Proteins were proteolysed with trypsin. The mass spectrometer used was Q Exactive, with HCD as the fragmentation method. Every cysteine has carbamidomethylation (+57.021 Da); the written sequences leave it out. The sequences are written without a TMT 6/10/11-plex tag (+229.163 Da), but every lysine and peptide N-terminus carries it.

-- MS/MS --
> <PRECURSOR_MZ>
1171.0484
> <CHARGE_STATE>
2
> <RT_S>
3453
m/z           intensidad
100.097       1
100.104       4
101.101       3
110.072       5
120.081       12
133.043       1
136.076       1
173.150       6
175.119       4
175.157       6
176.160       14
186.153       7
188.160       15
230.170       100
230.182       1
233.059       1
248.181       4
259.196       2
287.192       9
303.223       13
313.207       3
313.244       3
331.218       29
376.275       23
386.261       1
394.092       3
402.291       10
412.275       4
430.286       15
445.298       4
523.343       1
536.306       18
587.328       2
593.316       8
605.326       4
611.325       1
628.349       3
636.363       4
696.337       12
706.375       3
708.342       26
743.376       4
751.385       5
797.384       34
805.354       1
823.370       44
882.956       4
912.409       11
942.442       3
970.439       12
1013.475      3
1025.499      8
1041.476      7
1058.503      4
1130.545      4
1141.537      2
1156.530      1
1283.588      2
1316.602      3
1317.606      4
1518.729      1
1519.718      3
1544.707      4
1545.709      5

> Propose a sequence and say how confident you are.
TVM(+31.99)DDFAQFLDTCCK
Chance of being right: 90%

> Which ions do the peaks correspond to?
* 120.08 = immonium F
* 133.04 = immonium C(cam)
* 230.17 = cleaved tag
* 303.22 = a1
* 331.22 = b1
* 376.28 = y1
* 394.09 = internal-M(+31.99)DD
* 402.29 = a2
* 412.28 = b2-H2O
* 430.29 = b2
* 536.31 = y2
* 593.32 = b3
* 696.34 = y3
* 708.34 = b4
* 797.38 = y4
* 805.35 = b5-H2O
* 823.37 = b5
* 912.41 = y5
* 942.44 = a6
* 970.44 = b6
* 1013.48 = a7
* 1025.50 = y6
* 1041.48 = b7
* 1283.59 = y8-NH3
* 1316.60 = b9
* 1317.61 = b9 isotope
* 1518.73 = y10
* 1544.71 = b11
* 1545.71 = b11 isotope

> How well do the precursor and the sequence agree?
A theoretical m/z of 1171.0494 puts the error at -0.8 ppm.

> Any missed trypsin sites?
No missed cleavages.

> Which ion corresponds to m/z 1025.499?
m/z 1025.499 is identified as y6, representing the last 6 residues (LDTCCK), charge 1+.

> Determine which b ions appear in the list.
b1, b2, b3, b4, b5, b6, b7, b9 and b11.